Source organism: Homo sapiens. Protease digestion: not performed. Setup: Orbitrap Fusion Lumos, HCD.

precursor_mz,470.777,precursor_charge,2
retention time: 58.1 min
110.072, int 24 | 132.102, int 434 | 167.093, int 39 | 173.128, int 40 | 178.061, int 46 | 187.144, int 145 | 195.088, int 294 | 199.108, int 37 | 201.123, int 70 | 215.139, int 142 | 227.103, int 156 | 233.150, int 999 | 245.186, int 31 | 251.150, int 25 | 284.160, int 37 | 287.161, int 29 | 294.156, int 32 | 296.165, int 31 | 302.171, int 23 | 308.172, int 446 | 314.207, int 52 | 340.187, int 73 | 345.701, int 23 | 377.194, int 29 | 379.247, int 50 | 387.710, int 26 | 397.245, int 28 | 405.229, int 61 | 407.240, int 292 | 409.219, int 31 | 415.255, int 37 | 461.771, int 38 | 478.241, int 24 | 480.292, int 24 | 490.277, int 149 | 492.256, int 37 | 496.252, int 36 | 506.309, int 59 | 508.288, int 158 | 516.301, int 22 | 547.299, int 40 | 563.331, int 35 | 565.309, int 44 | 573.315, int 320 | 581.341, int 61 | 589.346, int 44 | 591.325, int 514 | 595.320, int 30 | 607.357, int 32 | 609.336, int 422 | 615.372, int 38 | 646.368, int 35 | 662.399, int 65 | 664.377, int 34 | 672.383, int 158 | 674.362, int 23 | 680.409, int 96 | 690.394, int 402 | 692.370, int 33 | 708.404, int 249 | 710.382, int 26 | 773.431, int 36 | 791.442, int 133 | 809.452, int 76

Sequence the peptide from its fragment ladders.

For the precursor at m/z 470.777 in charge state 2+, the neutral mass is 939.539 Da.

We read the b series from the N-terminus, starting from a proton (1.007):
b2 195.088: +194.081 = tentatively G + H, order unknown
b3 308.172: +113.084 = L/I
b4 407.240: +99.068 = V
b5 508.288: +101.048 = T
b6 609.336: +101.048 = T
b7 708.404: +99.068 = V
b8 809.452: +101.048 = T
Beyond the last b ion, up to the whole peptide (MH+, less water): 113.08 = L/I

Putting the steps together: (194.081 Da)LVTTVTL. This is not a full sequence. Mass does not tell L from I, so L stands for either.

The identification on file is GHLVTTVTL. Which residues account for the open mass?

GH accounts for the 194.081 gap (calc. 194.080).
Total: 939.539 Da calculated, 939.539 Da from the precursor.

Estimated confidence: very high, 99%
Peak assignments:
* 132.102 = y1
* 233.150 = y2
* 195.088 = b2
* 308.172 = b3
* 407.240 = b4
* 508.288 = b5
* 609.336 = b6
* 708.404 = b7
* 809.452 = b8
* 405.229 = b8^2+
* 215.139 = y2-H2O
* 314.207 = y3-H2O
* 415.255 = y4-H2O
* 516.301 = y5-H2O
* 615.372 = y6-H2O
* 490.277 = b5-H2O
* 591.325 = b6-H2O
* 296.165 = b6-H2O^2+
* 690.394 = b7-H2O
* 345.701 = b7-H2O^2+
* 791.442 = b8-H2O
* 167.093 = a2
* 379.247 = a4
* 480.292 = a5
* 581.341 = a6
* 680.409 = a7
* 461.771 = parent-H2O^2+
* 173.128 = internal VT-CO
* 201.123 = internal VT
* 251.150 = internal HL
* 284.160 = internal VTT-H2O
* 302.171 = internal VTT
* 110.072 = imm(H)